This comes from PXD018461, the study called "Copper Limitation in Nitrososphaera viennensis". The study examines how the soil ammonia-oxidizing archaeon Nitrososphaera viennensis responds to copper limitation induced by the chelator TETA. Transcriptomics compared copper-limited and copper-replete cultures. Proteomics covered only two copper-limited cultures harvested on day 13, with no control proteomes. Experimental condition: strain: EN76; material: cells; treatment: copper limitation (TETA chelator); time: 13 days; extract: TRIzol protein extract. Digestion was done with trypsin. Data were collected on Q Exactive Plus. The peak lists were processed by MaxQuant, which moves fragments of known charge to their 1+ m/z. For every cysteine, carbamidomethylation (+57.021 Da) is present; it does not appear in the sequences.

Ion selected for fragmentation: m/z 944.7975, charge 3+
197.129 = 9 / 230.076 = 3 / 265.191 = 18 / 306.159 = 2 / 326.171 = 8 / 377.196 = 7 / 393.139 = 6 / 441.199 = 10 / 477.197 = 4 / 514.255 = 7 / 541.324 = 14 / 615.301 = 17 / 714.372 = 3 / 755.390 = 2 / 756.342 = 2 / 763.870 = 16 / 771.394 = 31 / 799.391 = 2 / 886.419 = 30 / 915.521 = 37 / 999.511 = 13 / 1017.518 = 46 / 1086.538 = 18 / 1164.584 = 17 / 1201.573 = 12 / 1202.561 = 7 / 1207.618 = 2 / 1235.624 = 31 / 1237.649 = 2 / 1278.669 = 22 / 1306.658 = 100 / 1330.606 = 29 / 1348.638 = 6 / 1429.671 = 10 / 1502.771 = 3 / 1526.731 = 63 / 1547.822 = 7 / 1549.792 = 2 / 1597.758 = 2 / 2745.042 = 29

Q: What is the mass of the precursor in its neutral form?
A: With 1.00728 as the proton mass, (m/z − 1.00728) × 3 = 2831.371 Da.

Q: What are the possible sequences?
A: VRVWPTYDFAAPVEDSLDGVTHAMR
Est. probability: 99%

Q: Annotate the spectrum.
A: 197.13: int PV, 306.16: y2, 326.17: int PVE, 377.20: y3, 441.20: int PVED, 477.20: int PTYD, 514.26: y4, 541.32: b4, 615.30: y5, 714.37: y6, 763.87: y14++, 771.39: y7, 799.39: y15++, 886.42: y8, 999.51: y9, 1017.52: b8, 1086.54: y10, 1164.58: b9, 1201.57: y11, 1235.62: b10, 1278.67: a11, 1306.66: b11, 1330.61: y12, 1429.67: y13, 1502.77: b13, 1526.73: y14, 1597.76: y15

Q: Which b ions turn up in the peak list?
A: b4, b8, b9, b10, b11 and b13.

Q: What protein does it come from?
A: Glutamate--tRNA ligase (gltX, A0A060HN78), residues 305 to 329.

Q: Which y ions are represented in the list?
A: y2, y3, y4, y5, y6, y7, y8, y9, y10, y11, y12, y13, y14 and y15.